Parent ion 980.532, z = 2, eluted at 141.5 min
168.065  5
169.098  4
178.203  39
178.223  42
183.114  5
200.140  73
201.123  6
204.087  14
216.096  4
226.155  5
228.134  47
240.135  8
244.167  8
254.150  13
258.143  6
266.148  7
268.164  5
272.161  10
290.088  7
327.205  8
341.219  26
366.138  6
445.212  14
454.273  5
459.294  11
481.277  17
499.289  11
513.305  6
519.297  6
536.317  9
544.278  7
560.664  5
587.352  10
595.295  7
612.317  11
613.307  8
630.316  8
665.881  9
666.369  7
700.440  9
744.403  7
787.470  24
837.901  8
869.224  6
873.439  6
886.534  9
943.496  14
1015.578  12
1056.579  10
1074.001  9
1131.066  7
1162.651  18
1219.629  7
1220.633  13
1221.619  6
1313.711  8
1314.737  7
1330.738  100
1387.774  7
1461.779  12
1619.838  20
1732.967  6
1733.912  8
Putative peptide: NILGTMPAFEVSLQALQK (0.99)
Mods: none
Chemical formula: C88H146N22O26S
Explained intensity: 60%
Backbone bonds with an ion: 11 of 17
Explained peaks: 169.098 internal PA, 183.114 internal SL-H2O, 200.140 a2, 201.123 internal SL, 228.134 b2, 254.150 internal LGT-H2O, 258.143 y2-NH3, 272.161 internal LGT, 341.219 b3, 445.212 internal PAFE, 459.294 y4, 481.277 b5-H2O, 499.289 b5, 544.278 internal PAFEV, 587.352 y5, 612.317 b6-H2O, 613.307 b6-NH3, 665.881 y12++, 700.440 y6, 787.470 y7, 886.534 y8, 1015.578 y9, 1162.651 y10, 1313.711 y12-NH3, 1330.738 y12, 1461.779 y13, 1619.838 y15

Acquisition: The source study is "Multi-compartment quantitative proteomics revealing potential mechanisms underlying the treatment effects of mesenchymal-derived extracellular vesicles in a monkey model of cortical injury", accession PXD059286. Taxonomy: Macaca mulatta. Sample conditions: material: depleted plasma; health: cortical injury of primary motor cortex; time: 14 days after injury (before second infusion). Digestion: trypsin. Which instrument and fragmentation? Orbitrap Fusion Lumos and HCD.